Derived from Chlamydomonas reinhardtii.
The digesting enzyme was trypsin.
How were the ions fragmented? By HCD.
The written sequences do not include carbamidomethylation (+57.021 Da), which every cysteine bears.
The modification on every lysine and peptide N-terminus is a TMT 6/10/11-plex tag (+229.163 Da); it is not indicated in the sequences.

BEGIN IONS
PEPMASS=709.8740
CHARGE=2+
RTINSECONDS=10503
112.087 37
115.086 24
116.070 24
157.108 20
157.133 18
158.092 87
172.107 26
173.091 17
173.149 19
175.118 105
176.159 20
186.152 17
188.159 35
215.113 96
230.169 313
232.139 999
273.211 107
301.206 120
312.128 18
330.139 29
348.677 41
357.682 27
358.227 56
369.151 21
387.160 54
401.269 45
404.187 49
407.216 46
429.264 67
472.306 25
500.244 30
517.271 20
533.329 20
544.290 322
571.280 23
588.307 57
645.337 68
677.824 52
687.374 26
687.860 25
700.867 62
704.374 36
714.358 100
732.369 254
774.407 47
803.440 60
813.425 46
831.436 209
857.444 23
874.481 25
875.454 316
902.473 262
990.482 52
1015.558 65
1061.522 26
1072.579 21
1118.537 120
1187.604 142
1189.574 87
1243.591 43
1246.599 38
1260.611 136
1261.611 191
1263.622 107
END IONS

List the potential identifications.
AGADTSVAIGDGR
Estimated confidence: near certain, 99%
Close rivals: -

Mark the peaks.
112.087,imm. R-NH3
157.108,y1-H2O
158.092,y1-NH3
175.118,y1
215.113,y2-NH3
230.169,whole tag
232.139,y2
273.211,a1
301.206,b1
330.139,y3-NH3
358.227,b2
387.160,y4-NH3
401.269,a3
404.187,y4
429.264,b3
500.244,y5-NH3
517.271,y5
544.290,b4
571.280,y6-NH3
588.307,y6
645.337,b5
687.374,y7
700.867,parent-H2O 2+
704.374,a6
714.358,b6-H2O
732.369,b6
774.407,y8
803.440,a7
813.425,b7-H2O
831.436,b7
857.444,y9-H2O
874.481,a8
875.454,y9
902.473,b8
990.482,y10
1015.558,b9
1061.522,y11
1072.579,b10
1118.537,y12
1187.604,b11